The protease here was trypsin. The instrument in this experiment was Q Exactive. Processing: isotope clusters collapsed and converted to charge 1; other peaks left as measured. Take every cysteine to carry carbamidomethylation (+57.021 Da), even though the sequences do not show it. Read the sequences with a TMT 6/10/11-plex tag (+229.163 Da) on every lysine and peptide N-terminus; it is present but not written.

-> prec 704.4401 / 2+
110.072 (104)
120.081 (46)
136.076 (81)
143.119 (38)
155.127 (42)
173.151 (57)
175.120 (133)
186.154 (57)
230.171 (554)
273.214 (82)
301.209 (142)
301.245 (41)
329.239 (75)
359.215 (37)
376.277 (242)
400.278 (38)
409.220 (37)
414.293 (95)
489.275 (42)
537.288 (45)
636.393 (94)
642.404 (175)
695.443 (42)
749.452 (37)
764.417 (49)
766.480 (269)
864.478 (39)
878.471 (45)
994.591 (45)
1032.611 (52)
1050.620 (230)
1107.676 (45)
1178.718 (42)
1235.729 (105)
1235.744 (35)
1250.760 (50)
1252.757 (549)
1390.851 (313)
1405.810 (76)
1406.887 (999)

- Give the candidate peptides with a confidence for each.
  AILDAYRK
Chance of being right: 0.98

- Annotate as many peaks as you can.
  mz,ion
376.277,y(1)
695.443,y(3)
766.480,y(4)
994.591,y(6)
1107.676,y(7)
301.209,b(1)
414.293,b(2)
642.404,b(4)
1032.611,b(7)
749.452,y(4)-NH3
864.478,y(5)-NH3
273.214,a(1)
136.076,imm Y
230.171,whole tag

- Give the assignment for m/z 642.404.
  Peak m/z 642.404 -> b(4): the first 4 residues (AILD), charge 1+.

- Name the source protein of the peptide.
  C4-dicarboxylate ABC transporter substrate-binding protein (H16_A1508, Q0KBI1), residues 314 to 321.

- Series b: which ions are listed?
  b1, b2, b4 and b7.

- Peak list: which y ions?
  y1, y3, y4, y6 and y7.